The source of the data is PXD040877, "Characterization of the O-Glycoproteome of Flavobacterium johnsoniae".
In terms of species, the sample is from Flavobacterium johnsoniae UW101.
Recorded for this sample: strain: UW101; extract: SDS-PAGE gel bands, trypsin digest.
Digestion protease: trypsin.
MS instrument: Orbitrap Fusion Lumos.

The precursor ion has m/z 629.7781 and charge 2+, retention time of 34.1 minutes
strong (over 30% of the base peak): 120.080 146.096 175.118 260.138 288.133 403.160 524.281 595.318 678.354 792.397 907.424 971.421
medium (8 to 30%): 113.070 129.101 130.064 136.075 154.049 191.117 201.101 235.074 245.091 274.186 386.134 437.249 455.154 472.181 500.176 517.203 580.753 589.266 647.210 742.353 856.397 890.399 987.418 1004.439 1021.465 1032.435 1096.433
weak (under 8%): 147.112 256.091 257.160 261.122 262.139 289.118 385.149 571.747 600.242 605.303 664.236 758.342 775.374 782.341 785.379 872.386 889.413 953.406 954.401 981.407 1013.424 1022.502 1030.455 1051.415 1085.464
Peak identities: a1 146.096, y8-CH4SO 907.424, y5 595.318, a2 260.138, b2 288.133, y4 524.281, immonium F 120.080, y1 175.118, y7-CH4SO 792.397, y8 971.421, y6-CH4SO 678.354, b3 403.160, y3 437.249, y7 856.397, y2 274.186, b4 517.203, y6 742.353, b4-NH3 500.176, y9-CH4SO 1021.465, immonium Y 136.075, b5-NH3 647.210, b3-NH3 386.134, y8-NH3 954.401, y9 1085.464, b5 664.236, y2-NH3 257.160, y8-H2O 953.406, b5-CH4SO 600.242, b3-H2O 385.149
Candidate sequences:
1) (+26.02)-FNDNM(+15.99)ASYVR (prob. 0.75)
Neutral mass: 1257.542 Da